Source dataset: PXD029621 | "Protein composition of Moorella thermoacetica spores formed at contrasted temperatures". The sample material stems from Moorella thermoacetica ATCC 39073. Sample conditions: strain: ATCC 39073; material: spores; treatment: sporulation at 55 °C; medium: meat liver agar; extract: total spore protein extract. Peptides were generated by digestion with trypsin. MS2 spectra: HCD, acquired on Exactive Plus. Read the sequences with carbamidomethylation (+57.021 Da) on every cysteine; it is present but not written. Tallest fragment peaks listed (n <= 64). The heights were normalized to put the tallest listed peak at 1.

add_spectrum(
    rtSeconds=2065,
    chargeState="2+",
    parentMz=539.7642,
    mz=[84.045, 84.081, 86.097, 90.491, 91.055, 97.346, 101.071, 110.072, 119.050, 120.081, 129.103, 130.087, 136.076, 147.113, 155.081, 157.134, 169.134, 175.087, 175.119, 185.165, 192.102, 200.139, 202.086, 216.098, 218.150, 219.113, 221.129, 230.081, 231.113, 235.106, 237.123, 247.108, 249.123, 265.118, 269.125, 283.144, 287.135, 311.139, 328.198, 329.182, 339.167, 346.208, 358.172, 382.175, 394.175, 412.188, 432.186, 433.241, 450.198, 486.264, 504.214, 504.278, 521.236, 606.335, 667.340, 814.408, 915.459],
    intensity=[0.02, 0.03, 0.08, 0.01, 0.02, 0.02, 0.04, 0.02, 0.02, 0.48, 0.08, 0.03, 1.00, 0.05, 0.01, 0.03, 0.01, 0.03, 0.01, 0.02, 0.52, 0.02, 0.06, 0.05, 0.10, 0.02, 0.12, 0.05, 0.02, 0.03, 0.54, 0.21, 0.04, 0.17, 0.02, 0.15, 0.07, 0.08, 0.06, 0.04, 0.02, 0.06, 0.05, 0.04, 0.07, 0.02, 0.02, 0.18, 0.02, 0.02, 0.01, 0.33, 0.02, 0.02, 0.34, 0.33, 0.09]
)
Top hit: YTFYASQAK, almost certain, 99%
Calculated mass: 1077.5131 Da
Error: +0.7 ppm
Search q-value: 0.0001
Neutral mass: 1077.514 Da
Order not fixed by the main ion series: none
Matched peaks: 147.113 (y1), 218.150 (y2), 346.208 (y3), 433.241 (y4), 504.278 (y5), 667.340 (y6), 814.408 (y7), 915.459 (y8), 265.118 (b2), 412.188 (b3), 129.103 (y1-H2O), 130.087 (y1-NH3), 200.139 (y2-H2O), 328.198 (y3-H2O), 329.182 (y3-NH3), 486.264 (y5-H2O), 247.108 (b2-H2O), 394.175 (b3-H2O), 237.123 (a2), 216.098 (internal SQ), 221.129 (internal TF-CO), 231.113 (internal TF-H2O), 235.106 (internal YA), 249.123 (internal TF), 269.125 (internal ASQ-H2O), 283.144 (internal FY-CO), 287.135 (internal ASQ), 311.139 (internal FY), 358.172 (internal ASQA), 382.175 (internal FYA), 450.198 (internal YASQ), 84.045 (immonium Q-NH3), 84.081 (immonium K-NH3), 101.071 (immonium Q), 120.081 (immonium F), 136.076 (immonium Y)